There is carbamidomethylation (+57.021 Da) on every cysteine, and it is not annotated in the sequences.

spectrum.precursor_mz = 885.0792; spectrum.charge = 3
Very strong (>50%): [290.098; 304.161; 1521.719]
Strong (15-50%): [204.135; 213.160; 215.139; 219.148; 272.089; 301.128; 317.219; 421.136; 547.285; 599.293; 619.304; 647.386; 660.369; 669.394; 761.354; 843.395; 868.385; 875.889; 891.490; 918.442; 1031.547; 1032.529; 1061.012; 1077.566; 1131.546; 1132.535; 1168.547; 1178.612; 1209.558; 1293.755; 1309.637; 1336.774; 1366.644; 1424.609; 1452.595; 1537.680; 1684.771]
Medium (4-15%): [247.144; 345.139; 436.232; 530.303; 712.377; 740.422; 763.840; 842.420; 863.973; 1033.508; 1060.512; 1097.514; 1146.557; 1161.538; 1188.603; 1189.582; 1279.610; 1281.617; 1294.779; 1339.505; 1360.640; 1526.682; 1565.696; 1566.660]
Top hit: SSDMIGQLHYPDYDGSNILKDER
Estimated confidence: secure
Mods: none
Elemental formula: C113H173N31O41S
Precursor mass error: +1.2 ppm
Explained intensity: 38%
Bonds covered: 11 of 22
Protein: Amine oxidase domain-containing protein (DPMN_036976, A0A9D4MCL2)
Measured neutral mass: 2652.216 Da
Order not fixed by the main ion series: S1-D3, G6-H9, P11-D12, G15-I18, K20-D21, E22-R23
Interpreted peaks: b3-H2O (272.09) | b3 (290.10) | y2 (304.16) | b4 (421.14) | internal GQLH (436.23) | y4 (547.29) | y5 (660.37) | y13++ (761.35) | y9 (1031.55) | y18++ (1060.51) | y18++ isotope (1061.01) | y10 (1146.56) | y11 (1309.64) | y13 (1521.72) | y14 (1684.77)

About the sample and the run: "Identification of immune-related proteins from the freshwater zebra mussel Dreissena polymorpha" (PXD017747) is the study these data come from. Organism(s): Dreissena polymorpha. The enzyme used for digestion was trypsin. Instrument for these spectra: Q Exactive HF.